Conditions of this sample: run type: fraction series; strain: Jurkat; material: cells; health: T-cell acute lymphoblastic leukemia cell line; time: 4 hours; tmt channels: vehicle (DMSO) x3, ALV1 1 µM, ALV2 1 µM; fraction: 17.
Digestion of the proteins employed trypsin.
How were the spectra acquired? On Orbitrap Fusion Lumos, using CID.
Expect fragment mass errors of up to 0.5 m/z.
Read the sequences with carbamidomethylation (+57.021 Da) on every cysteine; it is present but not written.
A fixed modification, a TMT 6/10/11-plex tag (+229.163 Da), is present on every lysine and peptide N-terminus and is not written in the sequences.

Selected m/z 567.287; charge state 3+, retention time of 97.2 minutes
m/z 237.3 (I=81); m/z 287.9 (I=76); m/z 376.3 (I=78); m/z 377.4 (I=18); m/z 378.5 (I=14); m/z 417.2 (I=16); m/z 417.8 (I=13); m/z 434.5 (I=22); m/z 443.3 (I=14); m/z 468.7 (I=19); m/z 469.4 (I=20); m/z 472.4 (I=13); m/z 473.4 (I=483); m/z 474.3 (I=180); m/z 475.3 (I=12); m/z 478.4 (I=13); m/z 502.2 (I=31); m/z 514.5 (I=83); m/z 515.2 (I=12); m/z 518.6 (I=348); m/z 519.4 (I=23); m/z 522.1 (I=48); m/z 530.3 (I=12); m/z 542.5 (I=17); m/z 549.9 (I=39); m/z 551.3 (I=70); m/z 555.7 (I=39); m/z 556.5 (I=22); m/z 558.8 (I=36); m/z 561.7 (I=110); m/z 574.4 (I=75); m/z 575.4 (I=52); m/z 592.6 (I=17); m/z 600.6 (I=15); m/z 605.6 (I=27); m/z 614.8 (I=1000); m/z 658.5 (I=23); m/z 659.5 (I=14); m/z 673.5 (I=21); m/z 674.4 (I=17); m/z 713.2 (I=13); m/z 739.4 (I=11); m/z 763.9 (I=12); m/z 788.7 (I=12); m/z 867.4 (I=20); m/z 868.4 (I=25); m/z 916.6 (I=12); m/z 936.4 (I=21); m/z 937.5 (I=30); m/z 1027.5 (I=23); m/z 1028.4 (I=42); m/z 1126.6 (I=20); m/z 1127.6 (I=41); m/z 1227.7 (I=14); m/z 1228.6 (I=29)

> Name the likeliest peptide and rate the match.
{"MDDFECVTPK": "very high, 99%"}

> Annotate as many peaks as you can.
y2²⁺ at 237.3 | y3²⁺ at 287.9 | y1 at 376.3 | y1+i at 377.4 | b5²⁺ at 434.5 | y2 at 473.4 | y2+i at 474.3 | b6²⁺ at 514.5 | precursor-H2O³⁺ at 561.7 | y3 at 574.4 | b8²⁺ at 614.8 | y4 at 673.5 | b5 at 867.4 | b6 at 1027.5

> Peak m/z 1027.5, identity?
m/z 1027.5 is due to b6, that is, the first 6 residues (MDDFEC), charge 1+.